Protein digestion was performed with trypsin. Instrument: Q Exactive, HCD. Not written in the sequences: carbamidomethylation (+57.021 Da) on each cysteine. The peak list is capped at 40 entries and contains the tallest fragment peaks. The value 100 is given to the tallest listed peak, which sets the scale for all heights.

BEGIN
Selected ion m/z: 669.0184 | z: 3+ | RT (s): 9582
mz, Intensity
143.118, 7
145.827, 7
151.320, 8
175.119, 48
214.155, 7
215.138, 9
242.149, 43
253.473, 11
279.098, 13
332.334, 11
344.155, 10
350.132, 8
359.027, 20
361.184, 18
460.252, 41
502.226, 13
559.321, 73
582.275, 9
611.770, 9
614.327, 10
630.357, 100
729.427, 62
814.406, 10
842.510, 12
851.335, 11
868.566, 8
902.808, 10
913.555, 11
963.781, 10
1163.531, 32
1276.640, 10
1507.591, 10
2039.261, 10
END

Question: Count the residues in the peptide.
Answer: Its length is 18 residues.

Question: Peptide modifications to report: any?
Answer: Nope.

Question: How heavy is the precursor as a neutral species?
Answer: 2004.033 Da [(m/z − 1.00728) × 3].

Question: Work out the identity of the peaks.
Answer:
- y1, 175.119
- a2, 214.155
- b2, 242.149
- int. YD, 279.098
- y3-NH3, 344.155
- int. AYD, 350.132
- y3, 361.184
- y4, 460.252
- y5, 559.321
- b5, 614.327
- y6, 630.357
- y7, 729.427
- b7, 814.406
- y8, 842.510
- y9, 913.555
- b10, 1163.531

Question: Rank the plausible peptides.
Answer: LQPFQEAYDALVAVVADR
Posterior probability: 99%
Other possibilities: none in contention